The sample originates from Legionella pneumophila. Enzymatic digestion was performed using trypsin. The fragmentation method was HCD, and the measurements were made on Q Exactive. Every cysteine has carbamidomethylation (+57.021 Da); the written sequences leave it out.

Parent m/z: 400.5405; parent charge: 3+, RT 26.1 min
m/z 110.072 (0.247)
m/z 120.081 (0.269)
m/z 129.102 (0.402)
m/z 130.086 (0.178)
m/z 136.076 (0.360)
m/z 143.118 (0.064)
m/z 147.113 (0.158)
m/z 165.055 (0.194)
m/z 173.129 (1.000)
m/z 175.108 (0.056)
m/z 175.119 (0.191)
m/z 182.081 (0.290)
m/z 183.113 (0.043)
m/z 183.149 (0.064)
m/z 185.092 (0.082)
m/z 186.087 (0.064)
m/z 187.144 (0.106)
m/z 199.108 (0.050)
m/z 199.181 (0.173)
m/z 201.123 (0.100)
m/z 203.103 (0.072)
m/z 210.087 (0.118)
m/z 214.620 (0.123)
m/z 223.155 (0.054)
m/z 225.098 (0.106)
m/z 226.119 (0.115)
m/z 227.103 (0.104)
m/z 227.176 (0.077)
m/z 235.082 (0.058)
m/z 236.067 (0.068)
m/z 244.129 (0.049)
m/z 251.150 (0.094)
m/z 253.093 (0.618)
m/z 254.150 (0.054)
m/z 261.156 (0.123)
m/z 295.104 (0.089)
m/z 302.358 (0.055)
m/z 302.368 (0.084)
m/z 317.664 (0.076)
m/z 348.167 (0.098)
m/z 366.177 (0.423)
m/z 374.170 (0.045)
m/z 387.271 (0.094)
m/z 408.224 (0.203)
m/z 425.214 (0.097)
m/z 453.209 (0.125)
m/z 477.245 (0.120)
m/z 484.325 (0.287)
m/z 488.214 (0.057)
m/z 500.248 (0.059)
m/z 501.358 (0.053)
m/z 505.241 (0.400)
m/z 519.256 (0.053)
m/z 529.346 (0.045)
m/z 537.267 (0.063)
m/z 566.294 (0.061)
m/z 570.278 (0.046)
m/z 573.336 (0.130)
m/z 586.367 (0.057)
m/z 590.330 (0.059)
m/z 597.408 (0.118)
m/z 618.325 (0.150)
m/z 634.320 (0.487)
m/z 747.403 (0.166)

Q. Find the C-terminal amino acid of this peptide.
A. K, lysine.

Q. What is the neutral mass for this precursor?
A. That works out to 1198.600 Da: (m/z − 1.00728) × 3.

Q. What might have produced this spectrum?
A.
1) SLDHLPEFNK: 0.99

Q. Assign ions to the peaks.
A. 147.113 y1; 261.156 y2; 408.224 y3; 537.267 y4; 634.320 y5; 317.664 y5 2+; 747.403 y6; 500.248 y8 2+; 201.123 b2; 453.209 b4; 566.294 b5; 129.102 y1-H2O; 130.086 y1-NH3; 244.129 y2-NH3; 519.256 y4-H2O; 183.113 b2-H2O; 173.129 a2; 425.214 a4; 366.177 LDH internal; 374.170 PEF internal; 477.245 HLPE internal; 488.214 PEFN internal; 110.072 immonium H; 120.081 immonium F

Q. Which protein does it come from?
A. Nodulation protein E (JBJ86_11725, A0AAN2UYH0), residues 57 to 66 (shared; other genes: 3).

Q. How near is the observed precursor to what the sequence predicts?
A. The error is +1.2 ppm relative to the theoretical m/z of 400.5400.